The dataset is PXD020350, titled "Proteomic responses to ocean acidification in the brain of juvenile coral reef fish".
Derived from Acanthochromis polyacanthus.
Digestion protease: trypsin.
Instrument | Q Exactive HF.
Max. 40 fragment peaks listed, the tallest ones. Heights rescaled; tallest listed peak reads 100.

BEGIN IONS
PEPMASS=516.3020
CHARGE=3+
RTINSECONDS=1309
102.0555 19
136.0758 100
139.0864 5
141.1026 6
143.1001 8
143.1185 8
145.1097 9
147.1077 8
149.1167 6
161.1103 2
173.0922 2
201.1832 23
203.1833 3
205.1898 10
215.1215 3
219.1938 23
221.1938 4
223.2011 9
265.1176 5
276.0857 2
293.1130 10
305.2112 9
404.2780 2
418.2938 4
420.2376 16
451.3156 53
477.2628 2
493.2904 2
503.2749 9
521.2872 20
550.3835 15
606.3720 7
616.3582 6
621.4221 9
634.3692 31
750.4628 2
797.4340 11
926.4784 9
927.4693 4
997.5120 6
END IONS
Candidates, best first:
1. [iTRAQ8plex]-DTLYEAVK[iTRAQ8plex] [0.99]
PTMs: an iTRAQ 8-plex tag on the N-terminus and an iTRAQ 8-plex tag on K8
Molecular formula: C56[13C]14H115N15[15N]2O21
Calculated monoisotopic mass: 1545.8864 Da
Explained intensity: 70%
Backbone bonds with an ion: 7 of 7
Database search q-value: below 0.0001
From protein: Ribosomal protein (A0A3Q1EMF9)
Location: 7-14
Observed mass: 1545.884 Da
Residues the ladder does not order: none
Identified fragments: y1 (451.3156), y2 (550.3835), y3 (621.4221), y4 (750.4628), b1 (420.2376), b2 (521.2872), b3 (634.3692), b4 (797.4340), b5 (926.4784), b6 (997.5120), b2-18 (503.2749), b3-18 (616.3582), a2 (493.2904), a3 (606.3720), int. YE-28 (265.1176), int. YE (293.1130), immonium E (102.0555), immonium Y (136.0758), whole tag (305.2112)